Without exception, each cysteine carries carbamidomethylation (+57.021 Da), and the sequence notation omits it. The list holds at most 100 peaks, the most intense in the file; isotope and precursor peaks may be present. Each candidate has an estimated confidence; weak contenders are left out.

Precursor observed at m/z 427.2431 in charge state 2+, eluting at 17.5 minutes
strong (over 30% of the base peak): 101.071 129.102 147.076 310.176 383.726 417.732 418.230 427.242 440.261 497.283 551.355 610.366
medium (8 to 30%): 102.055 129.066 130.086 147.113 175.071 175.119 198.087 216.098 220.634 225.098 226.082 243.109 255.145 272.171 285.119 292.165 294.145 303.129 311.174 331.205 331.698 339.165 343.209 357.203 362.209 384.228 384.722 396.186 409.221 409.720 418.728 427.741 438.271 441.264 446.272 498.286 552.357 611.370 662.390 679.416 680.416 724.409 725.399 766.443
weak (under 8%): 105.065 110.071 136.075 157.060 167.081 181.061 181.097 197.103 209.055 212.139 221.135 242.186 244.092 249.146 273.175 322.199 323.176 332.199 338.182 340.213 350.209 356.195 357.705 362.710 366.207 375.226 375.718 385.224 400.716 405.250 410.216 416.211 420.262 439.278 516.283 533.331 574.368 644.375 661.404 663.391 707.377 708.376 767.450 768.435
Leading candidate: SSQIKYK (prob. 99%)
Elemental formula: C38H64N10O12 | Calculated monoisotopic mass: 852.4705 Da | Share of listed intensity explained: 40% | Backbone bonds with an ion: 6 of 6 | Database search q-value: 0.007 | Observed mass: 852.472 Da | Stretches of unproven order: none
Interpreted peaks:
* 147.113 = y1
* 310.176 = y2
* 438.271 = y3
* 551.355 = y4
* 679.416 = y5
* 340.213 = y5^2
* 766.443 = y6
* 383.726 = y6^2
* 175.071 = b2
* 303.129 = b3
* 416.211 = b4
* 707.377 = b6
* 129.102 = y1-H2O
* 130.086 = y1-NH3
* 292.165 = y2-H2O
* 420.262 = y3-H2O
* 662.390 = y5-NH3
* 331.698 = y5-NH3^2
* 157.060 = b2-H2O
* 285.119 = b3-H2O
* 147.076 = a2
* 427.242 = precursor^2
* 405.250 = int. IKY
* 101.071 = Q immonium
* 136.075 = Y immonium
* 332.199 = y5-NH3^2 iso1
* 384.228 = y6^2 iso1
* 427.741 = precursor^2 iso1
* 439.278 = y3 iso1
* 552.357 = y4 iso1
* 663.391 = y5-NH3 iso1
* 680.416 = y5 iso1
* 708.376 = b6 iso1
* 767.450 = y6 iso1

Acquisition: Synthetic tryptic peptide pools, 1 h LC gradient, Orbitrap Fusion Lumos, DDA with HCD, ion trap CID, ETD fragmentation methods. Sample details: run type: standard; material: synthetic tryptic peptide pool. Fragment ions were generated by HCD. Source: synthetic peptides.